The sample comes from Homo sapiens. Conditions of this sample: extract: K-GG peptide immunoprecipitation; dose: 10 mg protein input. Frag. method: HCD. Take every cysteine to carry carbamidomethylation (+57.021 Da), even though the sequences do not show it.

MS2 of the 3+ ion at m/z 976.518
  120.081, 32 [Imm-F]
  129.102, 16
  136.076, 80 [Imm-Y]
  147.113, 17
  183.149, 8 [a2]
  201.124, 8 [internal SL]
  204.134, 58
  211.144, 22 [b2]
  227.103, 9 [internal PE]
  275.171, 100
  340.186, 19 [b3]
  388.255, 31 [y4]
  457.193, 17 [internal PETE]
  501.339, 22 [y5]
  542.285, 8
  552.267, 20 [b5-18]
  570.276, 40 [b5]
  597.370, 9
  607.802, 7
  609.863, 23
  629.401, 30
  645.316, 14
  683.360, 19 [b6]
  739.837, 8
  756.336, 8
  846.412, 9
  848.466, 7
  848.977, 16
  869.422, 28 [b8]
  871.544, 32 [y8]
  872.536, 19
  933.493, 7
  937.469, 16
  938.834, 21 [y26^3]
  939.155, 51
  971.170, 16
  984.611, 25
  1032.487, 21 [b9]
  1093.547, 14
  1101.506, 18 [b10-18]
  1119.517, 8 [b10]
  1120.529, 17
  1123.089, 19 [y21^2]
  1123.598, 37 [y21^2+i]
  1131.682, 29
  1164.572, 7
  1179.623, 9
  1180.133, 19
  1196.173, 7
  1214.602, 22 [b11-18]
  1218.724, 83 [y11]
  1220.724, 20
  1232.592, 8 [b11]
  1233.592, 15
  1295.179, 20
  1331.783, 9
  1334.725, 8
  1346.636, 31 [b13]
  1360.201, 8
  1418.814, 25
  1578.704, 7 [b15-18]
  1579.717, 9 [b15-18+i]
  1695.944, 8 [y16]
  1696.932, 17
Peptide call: LPETELGEYSLGGYSISFLKQ[Deamidated]LIAGKL
Confidence in the match: 80%
Not ruled out: PLETELGEYSLGGYSISFLKQ[Deamidated]LIAGKL (prob. 10%)
The order of two neighbouring residues is in doubt.